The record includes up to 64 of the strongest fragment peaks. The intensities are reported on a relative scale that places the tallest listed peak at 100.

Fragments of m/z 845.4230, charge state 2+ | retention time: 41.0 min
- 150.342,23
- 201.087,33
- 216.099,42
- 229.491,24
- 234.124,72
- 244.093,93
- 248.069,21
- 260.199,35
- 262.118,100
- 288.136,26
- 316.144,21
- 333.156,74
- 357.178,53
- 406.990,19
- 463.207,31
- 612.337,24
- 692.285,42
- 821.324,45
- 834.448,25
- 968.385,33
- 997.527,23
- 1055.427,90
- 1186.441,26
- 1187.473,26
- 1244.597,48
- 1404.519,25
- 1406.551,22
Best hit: NFALSC[+57.0215]FQYALDLK (confidence 0.90)
Modifications: carbamidomethylation on C6; Precursor error: +4.9 ppm; Share of listed intensity explained: 32%; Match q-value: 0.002; Measured neutral mass: 1688.831 Da; Residues the ladder does not order: N1-F2, S5-C6, F7-D12, L13-K14
Fragment assignments: 262.118 -> b2 | 333.156 -> b3 | 234.124 -> a2 | 1244.597 -> y10 | 260.199 -> y2 | 997.527 -> y8

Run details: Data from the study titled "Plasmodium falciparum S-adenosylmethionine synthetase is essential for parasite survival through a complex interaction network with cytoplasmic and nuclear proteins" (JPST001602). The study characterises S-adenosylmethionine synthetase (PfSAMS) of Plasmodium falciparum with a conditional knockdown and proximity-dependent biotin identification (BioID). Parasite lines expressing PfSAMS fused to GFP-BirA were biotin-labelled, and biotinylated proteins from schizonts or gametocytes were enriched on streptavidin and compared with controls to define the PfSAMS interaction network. Peptides were generated by digestion with trypsin. The spectra were recorded with HCD fragmentation.